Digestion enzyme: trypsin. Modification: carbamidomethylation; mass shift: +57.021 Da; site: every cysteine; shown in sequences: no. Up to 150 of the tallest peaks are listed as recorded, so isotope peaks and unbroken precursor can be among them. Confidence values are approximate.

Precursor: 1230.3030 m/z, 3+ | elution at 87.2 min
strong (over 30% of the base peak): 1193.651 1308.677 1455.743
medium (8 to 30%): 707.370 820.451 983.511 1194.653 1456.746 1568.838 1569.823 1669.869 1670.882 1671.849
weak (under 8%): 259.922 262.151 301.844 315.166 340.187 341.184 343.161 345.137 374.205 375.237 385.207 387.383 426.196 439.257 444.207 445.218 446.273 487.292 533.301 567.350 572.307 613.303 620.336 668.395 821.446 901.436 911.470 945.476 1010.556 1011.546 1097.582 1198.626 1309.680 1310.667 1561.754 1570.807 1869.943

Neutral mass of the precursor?
3687.887 Da, the result of (m/z minus 1.00728) times 3.

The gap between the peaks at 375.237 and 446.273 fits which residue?
Gap of 71.036 observed, consistent with residue mass 71.037 for alanine (A).

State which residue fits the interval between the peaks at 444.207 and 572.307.
gap=128.100; residue=lysine (K); residue mass=128.095

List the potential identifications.
GGEVTKPLEVSTSSTSGTTSITIFDPLYISSSAISR, probability 0.99

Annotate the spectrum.
  262.15 y2
  375.24 y3
  446.27 y4
  533.30 y5
  620.34 y6
  707.37 y7
  820.45 y8
  983.51 y9
  1193.65 y11
  1308.68 y12
  1455.74 y13
  1568.84 y14
  1669.87 y15
  343.16 b4
  444.21 b5
  572.31 b6
  911.47 b9
  1010.56 b10
  1097.58 b11
  1198.63 b12
  426.20 b5-H2O
  901.44 b19-H2O(2+)
  315.17 a4
  340.19 int(PLE)
  374.21 int(PLY)
  439.26 int(PLEV)
  487.29 int(PLYI)
  1194.65 y11 iso1
  1309.68 y12 iso1
  1456.75 y13 iso1
  1670.88 y15 iso1

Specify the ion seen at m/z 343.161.
The peak at m/z 343.161 belongs to b4, i.e. the first 4 residues (GGEV), charge 1+.